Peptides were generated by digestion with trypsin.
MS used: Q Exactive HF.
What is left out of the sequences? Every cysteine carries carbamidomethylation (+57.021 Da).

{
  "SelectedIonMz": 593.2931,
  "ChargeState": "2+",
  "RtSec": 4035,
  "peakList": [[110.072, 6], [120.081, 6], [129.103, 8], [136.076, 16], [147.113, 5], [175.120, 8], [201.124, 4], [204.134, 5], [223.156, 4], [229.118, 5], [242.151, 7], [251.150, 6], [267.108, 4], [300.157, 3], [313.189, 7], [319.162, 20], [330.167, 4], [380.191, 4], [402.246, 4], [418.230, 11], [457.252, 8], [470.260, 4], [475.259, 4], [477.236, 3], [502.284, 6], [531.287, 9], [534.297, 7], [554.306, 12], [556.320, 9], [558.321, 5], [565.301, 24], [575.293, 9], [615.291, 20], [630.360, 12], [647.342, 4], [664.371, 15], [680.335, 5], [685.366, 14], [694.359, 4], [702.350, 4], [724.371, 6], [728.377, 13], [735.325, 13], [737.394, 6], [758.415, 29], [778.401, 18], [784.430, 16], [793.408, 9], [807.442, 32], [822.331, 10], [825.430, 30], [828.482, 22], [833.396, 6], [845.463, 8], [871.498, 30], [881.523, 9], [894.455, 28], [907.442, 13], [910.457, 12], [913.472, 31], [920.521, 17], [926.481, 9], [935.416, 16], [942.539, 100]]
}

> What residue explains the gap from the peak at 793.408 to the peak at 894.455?
The gap comes to 101.047. The residue that fits is threonine (T), residue mass 101.048.

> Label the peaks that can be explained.
y1 147.113 | y2 204.134 | y3 319.162 | y4 418.230 | y5 565.301 | y6 664.371 | y7 793.408 | y8 894.455 | y1-H2O 129.103 | y6-NH3 647.342 | F immonium 120.081 | Y immonium 136.076

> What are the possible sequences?
1. AGYTEVFVN[+0.9840]GK, probability 99%

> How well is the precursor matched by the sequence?
Error +0.2 ppm vs. calculated m/z 593.2930.

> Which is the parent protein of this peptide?
Micronemal protein 8 (MIC8, Q9BIM7, Toxoplasma gondii), residues 380 to 390.

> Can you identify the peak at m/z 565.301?
At m/z 565.301: y5, corresponding to the last 5 residues (FVNGK), charge 1+.